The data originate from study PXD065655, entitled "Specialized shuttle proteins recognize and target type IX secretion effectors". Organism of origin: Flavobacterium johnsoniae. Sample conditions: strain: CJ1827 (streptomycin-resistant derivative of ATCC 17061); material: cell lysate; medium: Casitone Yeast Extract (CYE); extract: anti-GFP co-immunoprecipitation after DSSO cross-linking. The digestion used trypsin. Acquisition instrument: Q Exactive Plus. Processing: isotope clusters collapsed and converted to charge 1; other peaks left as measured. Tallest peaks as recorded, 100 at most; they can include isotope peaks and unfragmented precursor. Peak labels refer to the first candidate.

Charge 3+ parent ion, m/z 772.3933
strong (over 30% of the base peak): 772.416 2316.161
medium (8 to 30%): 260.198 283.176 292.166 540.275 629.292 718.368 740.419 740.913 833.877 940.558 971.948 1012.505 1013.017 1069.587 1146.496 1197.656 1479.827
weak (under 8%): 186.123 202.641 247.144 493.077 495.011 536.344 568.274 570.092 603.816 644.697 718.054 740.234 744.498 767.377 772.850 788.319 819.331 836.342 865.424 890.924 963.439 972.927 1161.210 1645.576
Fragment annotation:
ion	m/z
y2 +IK	260.198
y4 +YL	536.344
y8	940.558
y9 +E	1069.587
y10 +Q	1197.656
y12 +PK(+57.02)	1479.827
y12^2	740.419
y17^2	1012.505
b2 +YK	292.166
b7	836.342
b14^2	833.877
b16^2 +LY	971.948
b7-NH3	819.331
b16-NH3^2	963.439
int PK(+57.02)	283.176
int PK(+57.02)QE	540.275
y12^2 iso1	740.913
y17^2 iso1	1013.017
Best hit: YKDNNSNPK(+57.02)QEAGYLYLIK
Match confidence: medium, 70%
Other candidates: none
Observed mass: 2314.158 Da